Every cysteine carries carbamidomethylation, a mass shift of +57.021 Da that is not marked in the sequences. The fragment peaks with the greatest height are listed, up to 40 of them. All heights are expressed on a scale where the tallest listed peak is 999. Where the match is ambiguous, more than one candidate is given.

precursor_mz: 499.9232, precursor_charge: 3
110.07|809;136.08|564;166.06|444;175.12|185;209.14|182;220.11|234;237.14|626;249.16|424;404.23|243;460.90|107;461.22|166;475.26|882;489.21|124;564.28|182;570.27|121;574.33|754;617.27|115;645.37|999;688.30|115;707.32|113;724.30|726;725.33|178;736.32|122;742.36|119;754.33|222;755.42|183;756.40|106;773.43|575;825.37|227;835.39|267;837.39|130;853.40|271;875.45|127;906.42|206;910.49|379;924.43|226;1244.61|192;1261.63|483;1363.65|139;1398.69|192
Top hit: VHTSYHQAVAATGR (confidence 99%)
Modified residues: none
Calculated mass: 1496.7484 Da
Intensity explained: 69%
Bond coverage: 9 of 13
Measured neutral mass: 1496.748 Da
Order taken from the database: T3-Y5, A11-G13
Identified fragments: 645.37 (y7), 475.26 (y5), 110.07 (immonium H), 574.33 (y6), 237.14 (b2), 773.43 (y8), 136.08 (immonium Y), 1261.63 (y12), 910.49 (y9), 853.40 (b7), 835.39 (b7-H2O), 404.23 (y4), 924.43 (b8), 906.42 (b8-H2O), 1244.61 (y12-NH3), 1398.69 (y13), 175.12 (y1), 755.42 (y8-H2O), 209.14 (a2), 725.33 (b6), 570.27 (b5-H2O), 756.40 (y8-NH3)

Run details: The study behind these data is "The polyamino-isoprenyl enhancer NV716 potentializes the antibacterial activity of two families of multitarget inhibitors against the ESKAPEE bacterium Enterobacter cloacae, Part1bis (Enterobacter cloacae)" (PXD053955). Sample source (organism): Enterobacter cloacae. Recorded for this sample: strain: ATCC 23355; material: cell lysate; extract: streptavidin enrichment of click-labelled proteins. Proteins were proteolysed with trypsin. Acquisition instrument: Q Exactive Plus. Fragment peaks have been charge-reduced to 1+ wherever their charge could be determined.